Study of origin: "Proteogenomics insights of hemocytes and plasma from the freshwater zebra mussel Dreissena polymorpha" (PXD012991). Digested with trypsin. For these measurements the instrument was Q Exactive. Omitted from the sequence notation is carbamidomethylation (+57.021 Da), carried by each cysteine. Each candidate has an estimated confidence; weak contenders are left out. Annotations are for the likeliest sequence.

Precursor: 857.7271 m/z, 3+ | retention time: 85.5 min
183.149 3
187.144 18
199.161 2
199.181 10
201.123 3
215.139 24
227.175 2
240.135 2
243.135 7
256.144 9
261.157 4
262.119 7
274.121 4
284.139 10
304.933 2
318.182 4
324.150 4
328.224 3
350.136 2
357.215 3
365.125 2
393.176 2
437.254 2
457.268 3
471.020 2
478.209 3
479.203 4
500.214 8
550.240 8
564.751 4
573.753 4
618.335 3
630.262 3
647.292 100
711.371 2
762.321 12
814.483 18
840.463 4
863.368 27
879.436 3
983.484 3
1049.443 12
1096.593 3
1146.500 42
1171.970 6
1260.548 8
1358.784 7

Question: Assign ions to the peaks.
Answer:
187.144 a2
199.181 internal LI-28
215.139 b2
227.175 internal LI
243.135 internal IE
256.144 internal PW-28
262.119 internal FN
284.139 internal PW
324.150 y6(2+)
328.224 b3
350.136 internal ADY
457.268 b4
479.203 y4
500.214 internal PWTD
550.240 y5
564.751 y10-18(2+)
573.753 y10(2+)
630.262 y6-17
647.292 y6
762.321 y7
863.368 y8
983.484 b9-18
1049.443 y9
1146.500 y10
1260.548 y11

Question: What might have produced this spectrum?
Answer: TLIEWTAADYFNPWTDPASCGR [near certain]

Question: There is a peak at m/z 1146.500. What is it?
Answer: m/z 1146.500 is labelled y10, which refers to the last 10 residues (PWTDPASCGR), charge 1+.

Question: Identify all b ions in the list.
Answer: b2, b3 and b4.

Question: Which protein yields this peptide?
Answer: Uncharacterized protein (DPMN_041603, A0A9D4HW75), residues 16 to 37.